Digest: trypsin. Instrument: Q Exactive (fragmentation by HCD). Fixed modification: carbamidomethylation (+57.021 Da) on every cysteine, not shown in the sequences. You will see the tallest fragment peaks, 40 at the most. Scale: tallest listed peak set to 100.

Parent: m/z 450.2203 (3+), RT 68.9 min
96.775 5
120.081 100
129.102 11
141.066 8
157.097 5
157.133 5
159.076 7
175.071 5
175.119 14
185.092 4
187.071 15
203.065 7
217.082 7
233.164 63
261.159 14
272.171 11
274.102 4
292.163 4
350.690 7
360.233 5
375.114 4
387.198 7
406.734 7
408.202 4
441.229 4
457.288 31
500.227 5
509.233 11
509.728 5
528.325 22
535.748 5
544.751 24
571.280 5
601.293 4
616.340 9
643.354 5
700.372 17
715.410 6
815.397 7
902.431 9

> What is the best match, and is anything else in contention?
FLADSDGDAPGKR (near certain)

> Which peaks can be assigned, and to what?
* 120.081 = imm F
* 159.076 = int. AD-CO
* 175.071 = int. DS-CO
* 175.119 = y1+
* 187.071 = int. AD
* 203.065 = int. DS
* 233.164 = a2+
* 261.159 = b2+
* 274.102 = int. ADS
* 350.690 = y7++
* 360.233 = y3+
* 375.114 = int. DSDG
* 408.202 = y8++
* 457.288 = y4+
* 500.227 = y10-H2O++
* 509.233 = y10++
* 528.325 = y5+
* 535.748 = y11-H2O++
* 544.751 = y11++
* 601.293 = y12++
* 643.354 = y6+
* 700.372 = y7+
* 815.397 = y8+
* 902.431 = y9+

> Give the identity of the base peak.
m/z 120.081 represents imm F, namely the immonium ion of phenylalanine.

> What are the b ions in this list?
b2.

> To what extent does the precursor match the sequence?
The calculated m/z equals 450.2212; accordingly, the error equals -2.1 ppm.

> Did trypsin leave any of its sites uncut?
1 left uncut: after K12.